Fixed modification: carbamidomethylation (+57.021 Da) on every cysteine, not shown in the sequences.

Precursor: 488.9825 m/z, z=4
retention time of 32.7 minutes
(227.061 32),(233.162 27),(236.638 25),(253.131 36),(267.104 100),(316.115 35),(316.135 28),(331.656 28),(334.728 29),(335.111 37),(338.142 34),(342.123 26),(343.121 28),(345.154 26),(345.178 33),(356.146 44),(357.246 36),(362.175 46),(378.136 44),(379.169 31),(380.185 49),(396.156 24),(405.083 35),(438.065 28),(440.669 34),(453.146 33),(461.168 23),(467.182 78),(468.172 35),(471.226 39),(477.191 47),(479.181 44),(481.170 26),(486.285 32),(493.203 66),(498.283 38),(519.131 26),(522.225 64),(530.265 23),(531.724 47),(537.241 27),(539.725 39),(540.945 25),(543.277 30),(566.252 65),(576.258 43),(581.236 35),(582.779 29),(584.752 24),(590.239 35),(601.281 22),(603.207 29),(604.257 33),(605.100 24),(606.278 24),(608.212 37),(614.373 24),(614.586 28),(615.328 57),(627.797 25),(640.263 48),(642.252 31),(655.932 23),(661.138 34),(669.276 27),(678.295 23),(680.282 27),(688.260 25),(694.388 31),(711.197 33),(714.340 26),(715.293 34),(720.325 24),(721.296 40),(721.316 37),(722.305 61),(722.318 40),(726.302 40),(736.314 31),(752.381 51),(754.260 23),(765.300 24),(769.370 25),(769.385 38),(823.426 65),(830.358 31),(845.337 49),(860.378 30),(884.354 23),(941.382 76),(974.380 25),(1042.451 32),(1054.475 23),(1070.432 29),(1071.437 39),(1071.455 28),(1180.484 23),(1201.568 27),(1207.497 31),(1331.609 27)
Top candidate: FLEHPEDYVAHEEPLK
Conf.: strong, 90%
Modified residues: none; Formula: C90H129N21O28; Monoisotopic mass: 1951.9316 Da; Error: -15.7 ppm; Matched intensity: 10%; Bonds covered: 6 of 15; Precursor neutral mass: 1951.901 Da; Order not fixed by the main ion series: F1-D7, Y8-V9, P14-K16
What each peak is: 233.162 -> a2 | 357.246 -> y3 | 486.285 -> y4 | 543.277 -> y9(2+) | 601.281 -> b10(2+) | 615.328 -> y5 | 752.381 -> y6 | 823.426 -> y7 | 1201.568 -> b10

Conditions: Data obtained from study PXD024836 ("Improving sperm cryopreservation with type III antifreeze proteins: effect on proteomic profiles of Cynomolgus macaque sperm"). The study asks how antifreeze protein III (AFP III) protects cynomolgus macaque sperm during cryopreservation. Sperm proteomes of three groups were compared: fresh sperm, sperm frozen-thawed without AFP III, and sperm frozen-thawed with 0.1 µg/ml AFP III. The digest was prepared with trypsin. Measured on timsTOF Pro.